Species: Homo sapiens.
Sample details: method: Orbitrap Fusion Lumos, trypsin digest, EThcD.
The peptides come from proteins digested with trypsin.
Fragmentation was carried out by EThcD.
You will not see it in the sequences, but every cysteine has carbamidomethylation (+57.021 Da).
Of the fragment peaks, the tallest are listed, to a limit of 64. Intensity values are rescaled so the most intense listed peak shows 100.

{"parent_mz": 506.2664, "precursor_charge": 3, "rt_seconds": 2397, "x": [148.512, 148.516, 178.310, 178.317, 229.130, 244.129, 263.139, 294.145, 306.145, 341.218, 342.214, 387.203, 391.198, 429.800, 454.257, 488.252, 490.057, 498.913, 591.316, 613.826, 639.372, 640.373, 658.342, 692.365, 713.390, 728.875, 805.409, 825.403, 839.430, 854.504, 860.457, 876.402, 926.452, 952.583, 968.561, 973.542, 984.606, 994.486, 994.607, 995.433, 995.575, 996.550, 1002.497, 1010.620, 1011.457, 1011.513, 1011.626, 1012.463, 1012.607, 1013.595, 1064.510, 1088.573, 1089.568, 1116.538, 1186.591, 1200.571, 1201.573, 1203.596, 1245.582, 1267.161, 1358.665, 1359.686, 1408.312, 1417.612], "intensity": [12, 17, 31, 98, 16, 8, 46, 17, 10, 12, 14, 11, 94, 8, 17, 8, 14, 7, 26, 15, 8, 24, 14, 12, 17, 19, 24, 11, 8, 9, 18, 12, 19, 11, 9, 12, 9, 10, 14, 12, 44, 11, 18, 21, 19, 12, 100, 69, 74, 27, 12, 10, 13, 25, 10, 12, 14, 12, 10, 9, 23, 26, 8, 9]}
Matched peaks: 658.342 is z5, 713.390 is c5, 805.409 is z6, 860.457 is c6, 973.542 is c7, 1088.573 is c8, 1089.568 is c8 iso1, 1203.596 is c9, 1359.686 is c10
Peptide candidates: {"WKHPFFLDDRR": "90%"}
PTMs: none | Formula: C72H101N21O16 | Intensity explained: 11% | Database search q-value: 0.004 | From protein: Acid ceramidase (ASAH1, Q13510) | Organism: Homo sapiens | Residues the ladder does not order: W1-F5